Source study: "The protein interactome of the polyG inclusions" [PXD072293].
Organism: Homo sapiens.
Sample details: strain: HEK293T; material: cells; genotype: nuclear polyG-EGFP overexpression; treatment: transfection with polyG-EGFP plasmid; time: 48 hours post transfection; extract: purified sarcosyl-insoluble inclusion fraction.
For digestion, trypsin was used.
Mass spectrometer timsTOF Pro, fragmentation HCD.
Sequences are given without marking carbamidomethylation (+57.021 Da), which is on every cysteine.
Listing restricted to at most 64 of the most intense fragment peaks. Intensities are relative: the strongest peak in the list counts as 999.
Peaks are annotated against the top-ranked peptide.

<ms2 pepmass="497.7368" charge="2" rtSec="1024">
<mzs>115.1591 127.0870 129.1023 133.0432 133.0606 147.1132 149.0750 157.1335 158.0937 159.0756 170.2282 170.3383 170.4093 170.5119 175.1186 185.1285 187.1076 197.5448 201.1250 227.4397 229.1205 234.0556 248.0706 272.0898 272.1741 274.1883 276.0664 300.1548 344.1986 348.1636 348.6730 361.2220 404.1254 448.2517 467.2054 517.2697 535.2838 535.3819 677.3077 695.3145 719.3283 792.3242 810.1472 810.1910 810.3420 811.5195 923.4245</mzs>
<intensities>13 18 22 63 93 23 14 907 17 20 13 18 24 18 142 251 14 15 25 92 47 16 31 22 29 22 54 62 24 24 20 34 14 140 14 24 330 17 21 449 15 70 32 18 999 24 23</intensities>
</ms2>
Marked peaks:
175.12	y1 +R
274.19	y2 +V
361.22	y3 +S
448.25	y4 +S
535.28	y5 +S
695.31	y6 +C
348.16	y6 2+
810.34	y7 +D
923.42	y8 +L
185.13	b2 +AL
300.15	b3 +D
158.09	y1-NH3
517.27	y5-H2O
677.31	y6-H2O
792.32	y7-H2O
157.13	a2
187.11	internal-SV
201.13	internal-LD-CO
229.12	internal-LD
248.07	internal-CS
276.07	internal-DC
133.04	imm(C(cam))
Candidates, best first:
* ALDCSSSVR (confidence 99%)
Theoretical neutral mass: 993.4549 Da
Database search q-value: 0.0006
Measured neutral mass: 993.459 Da
Order taken from the database: none